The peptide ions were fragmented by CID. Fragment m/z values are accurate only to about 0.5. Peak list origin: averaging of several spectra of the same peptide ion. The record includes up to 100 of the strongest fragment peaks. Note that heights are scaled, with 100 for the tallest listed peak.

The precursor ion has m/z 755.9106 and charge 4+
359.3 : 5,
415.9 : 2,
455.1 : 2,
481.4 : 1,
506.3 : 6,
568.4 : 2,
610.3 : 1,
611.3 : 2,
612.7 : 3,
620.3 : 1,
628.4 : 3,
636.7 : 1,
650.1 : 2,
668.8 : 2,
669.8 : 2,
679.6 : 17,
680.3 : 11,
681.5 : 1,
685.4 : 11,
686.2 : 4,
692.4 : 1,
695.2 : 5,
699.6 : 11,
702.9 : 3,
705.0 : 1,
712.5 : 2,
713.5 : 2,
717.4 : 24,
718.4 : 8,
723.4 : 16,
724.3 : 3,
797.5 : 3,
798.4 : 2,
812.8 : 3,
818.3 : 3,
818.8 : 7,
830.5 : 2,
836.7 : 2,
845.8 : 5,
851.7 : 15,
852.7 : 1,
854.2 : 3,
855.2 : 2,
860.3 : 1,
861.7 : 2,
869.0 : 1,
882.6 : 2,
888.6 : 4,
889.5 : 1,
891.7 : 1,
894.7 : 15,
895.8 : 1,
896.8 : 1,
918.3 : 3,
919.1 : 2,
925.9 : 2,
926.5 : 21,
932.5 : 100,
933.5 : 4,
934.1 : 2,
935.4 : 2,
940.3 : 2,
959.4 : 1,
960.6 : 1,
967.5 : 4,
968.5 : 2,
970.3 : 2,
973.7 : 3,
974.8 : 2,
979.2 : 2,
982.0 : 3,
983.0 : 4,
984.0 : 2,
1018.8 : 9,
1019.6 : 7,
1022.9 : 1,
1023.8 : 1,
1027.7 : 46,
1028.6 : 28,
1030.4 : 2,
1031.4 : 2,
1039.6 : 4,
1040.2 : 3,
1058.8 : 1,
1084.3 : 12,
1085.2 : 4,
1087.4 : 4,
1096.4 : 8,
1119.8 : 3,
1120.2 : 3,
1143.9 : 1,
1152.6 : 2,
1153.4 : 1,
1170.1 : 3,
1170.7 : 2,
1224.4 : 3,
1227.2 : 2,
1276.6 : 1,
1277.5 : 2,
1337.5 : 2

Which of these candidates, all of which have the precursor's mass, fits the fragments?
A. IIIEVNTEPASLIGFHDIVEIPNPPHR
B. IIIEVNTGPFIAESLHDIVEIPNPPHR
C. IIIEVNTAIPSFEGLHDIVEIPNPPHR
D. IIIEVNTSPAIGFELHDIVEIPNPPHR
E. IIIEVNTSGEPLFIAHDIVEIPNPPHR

Candidate C. b and y ions matched: 24 for A, 27 for B, 34 for C, 28 for D and 27 for E.

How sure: 0.99
Fragment annotation: 359.3 [y6++], 506.3 [y4], 679.6 [y18-H2O+++], 685.4 [y18+++], 717.4 [y6], 718.4 [y6 isotope], 723.4 [y19+++], 797.5 [y14++], 830.5 [y7], 851.7 [y23+++], 894.7 [y24+++], 926.5 [y16-H2O++ or y25-H2O+++], 932.5 [y25+++], 967.5 [b9], 968.5 [b9 isotope], 982.0 [b18++], 1018.8 [y18-H2O++], 1027.7 [y18++], 1084.3 [y19++], 1096.4 [b20++], 1119.8 [y20++], 1170.1 [y21++], 1227.2 [y22++]